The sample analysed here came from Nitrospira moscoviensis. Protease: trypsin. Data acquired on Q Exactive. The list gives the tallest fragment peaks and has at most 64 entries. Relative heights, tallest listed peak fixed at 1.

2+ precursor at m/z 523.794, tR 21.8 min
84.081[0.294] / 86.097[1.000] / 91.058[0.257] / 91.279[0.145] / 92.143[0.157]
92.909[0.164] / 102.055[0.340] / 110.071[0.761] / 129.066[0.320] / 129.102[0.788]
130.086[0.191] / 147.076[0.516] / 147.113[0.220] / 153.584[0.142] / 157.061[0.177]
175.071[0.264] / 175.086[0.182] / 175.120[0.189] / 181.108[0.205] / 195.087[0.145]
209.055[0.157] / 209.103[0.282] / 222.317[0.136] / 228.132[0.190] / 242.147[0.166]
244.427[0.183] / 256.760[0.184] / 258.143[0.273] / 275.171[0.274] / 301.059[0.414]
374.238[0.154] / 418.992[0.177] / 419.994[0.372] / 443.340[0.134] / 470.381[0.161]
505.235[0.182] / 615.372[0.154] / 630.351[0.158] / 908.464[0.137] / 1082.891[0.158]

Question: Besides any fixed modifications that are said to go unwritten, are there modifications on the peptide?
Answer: No, none to report.

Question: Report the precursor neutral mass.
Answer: From (m/z − 1.00728) × 2 we get 1045.573 Da.

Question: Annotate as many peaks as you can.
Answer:
ion	m/z
immonium K-NH3	84.081
immonium L/I	86.097
y1-H2O	129.102
y1-NH3	130.086
a2	147.076
y1	147.113
b2-H2O	157.061
b2	175.071
y2-NH3	258.143
y2	275.171
y3	374.238
y5	615.372

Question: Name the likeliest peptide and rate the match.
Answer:
1. SSSGIQIVQK	near certain, 99%

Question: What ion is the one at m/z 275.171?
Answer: The m/z 275.171 peak is y2, meaning the last 2 residues (QK), charge 1+.